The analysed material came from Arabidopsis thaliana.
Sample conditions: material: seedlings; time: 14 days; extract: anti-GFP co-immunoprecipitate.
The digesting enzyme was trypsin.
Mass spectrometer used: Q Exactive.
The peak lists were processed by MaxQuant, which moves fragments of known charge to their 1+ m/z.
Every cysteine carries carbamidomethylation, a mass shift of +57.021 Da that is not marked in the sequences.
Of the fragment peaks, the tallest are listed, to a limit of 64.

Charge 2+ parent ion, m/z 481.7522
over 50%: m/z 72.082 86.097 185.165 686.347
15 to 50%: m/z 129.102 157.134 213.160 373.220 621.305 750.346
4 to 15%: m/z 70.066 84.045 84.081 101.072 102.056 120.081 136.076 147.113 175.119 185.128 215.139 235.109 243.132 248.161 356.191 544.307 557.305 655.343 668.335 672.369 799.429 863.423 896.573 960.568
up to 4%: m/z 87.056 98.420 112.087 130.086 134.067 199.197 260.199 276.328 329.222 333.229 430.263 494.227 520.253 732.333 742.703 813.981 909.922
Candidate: VLETM(ox)PTR
How sure: 0.99
Chemical formula: C40H71N11O14S | Precursor mass error: -0.4 ppm | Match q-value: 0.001 | Residues whose order the peaks leave open: P6-T7
Annotation:
70.07	immonium P
72.08	immonium V
84.05	immonium E-H2O
86.10	immonium L/I
102.06	immonium E
112.09	immonium R-NH3
175.12	y1+
185.17	a2+
213.16	b2+
215.14	internal-LE-CO
243.13	internal-LE
356.19	y3-NH3+
373.22	y3+
520.25	y4+
557.31	y5-CH4SO+
621.31	y5+
686.35	y6-CH4SO+
732.33	y6-H2O+
750.35	y6+
799.43	y7-CH4SO+
863.42	y7+